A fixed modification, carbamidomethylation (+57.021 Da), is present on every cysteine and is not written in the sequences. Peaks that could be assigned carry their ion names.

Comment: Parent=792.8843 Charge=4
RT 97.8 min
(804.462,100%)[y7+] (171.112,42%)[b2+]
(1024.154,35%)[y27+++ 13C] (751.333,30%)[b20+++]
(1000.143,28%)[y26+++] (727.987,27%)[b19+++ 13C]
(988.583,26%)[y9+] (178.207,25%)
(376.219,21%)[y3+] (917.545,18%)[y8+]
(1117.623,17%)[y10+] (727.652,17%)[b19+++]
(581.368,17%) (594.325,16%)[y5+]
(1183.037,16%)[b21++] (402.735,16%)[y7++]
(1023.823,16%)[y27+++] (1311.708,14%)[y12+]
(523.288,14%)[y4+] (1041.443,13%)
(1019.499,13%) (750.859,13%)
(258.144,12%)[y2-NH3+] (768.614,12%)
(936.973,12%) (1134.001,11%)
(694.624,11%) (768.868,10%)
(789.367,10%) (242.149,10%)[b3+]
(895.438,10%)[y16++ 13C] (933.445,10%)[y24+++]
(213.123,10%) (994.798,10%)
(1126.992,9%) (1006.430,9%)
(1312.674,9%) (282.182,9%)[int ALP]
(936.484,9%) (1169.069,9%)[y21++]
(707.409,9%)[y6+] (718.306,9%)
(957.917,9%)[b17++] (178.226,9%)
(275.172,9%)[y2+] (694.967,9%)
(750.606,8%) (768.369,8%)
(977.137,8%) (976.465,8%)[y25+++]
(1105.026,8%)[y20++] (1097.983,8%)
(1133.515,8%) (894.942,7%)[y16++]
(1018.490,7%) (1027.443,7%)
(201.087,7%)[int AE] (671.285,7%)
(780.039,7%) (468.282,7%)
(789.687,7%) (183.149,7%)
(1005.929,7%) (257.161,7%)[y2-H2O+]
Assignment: VAAEDW[Dioxidation]KKGDTFSCMVGHEALPLAFTQK
Match probability: 85%
Modifications: dioxidation on W6 | Chemical formula: C140H214N36O44S2 | Theoretical neutral mass: 3167.5056 Da | Mass error: +0.8 ppm | Share of listed intensity explained: 64% | Bonds covered: 18 of 27 | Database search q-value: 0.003 | Order not shown by the fragments: D5-K7, G9-F12, S13-V16, Q27-K28

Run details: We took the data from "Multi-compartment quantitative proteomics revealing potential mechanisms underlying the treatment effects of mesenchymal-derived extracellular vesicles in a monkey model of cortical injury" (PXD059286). Derived from Macaca mulatta. Peptides were generated by digestion with trypsin. Recorded with HCD fragmentation (instrument: Orbitrap Fusion Lumos).